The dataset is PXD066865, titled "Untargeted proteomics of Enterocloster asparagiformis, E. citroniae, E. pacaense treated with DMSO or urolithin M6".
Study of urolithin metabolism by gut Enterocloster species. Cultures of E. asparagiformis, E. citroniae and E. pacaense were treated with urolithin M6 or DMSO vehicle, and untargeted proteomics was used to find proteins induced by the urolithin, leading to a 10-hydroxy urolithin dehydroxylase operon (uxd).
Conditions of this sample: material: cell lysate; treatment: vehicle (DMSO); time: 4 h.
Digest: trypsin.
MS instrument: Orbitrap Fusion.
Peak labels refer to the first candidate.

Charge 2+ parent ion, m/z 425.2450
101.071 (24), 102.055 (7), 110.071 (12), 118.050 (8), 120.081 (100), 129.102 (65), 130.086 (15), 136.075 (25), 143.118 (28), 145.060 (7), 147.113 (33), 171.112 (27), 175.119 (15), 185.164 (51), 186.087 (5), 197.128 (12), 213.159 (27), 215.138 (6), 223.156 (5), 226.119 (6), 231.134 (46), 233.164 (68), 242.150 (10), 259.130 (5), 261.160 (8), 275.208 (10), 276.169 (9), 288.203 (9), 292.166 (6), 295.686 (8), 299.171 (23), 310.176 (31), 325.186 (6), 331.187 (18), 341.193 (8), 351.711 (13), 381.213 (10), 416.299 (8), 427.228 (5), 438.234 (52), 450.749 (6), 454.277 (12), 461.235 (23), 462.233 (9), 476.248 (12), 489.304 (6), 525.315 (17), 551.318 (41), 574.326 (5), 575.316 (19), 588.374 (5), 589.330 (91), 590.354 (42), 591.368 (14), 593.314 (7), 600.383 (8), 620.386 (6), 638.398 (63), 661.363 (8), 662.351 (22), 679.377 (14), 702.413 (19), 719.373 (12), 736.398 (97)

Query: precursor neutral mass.
848.475 Da [(m/z − 1.00728) × 2].

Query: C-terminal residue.
Lysine (K).

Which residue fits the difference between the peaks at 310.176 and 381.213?
Gap: 71.037 | Match: alanine (A) | Residue mass: 71.037

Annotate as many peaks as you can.
- y1, 147.113
- y2, 310.176
- y3, 381.213
- y4, 438.234
- y5, 551.318
- y6, 679.377
- y7, 736.398
- b2, 171.112
- b3, 299.171
- y1-H2O, 129.102
- y1-NH3, 130.086
- y2-H2O, 292.166
- y6-NH3, 662.351
- y7-NH3, 719.373
- a2, 143.118
- int LGA, 242.150
- immonium Q, 101.071
- immonium Y, 136.075

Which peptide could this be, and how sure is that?
LGQLGAYK 0.99

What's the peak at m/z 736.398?
The ion observed at m/z 736.398 is y7. It represents the last 7 residues (GQLGAYK), charge 1+.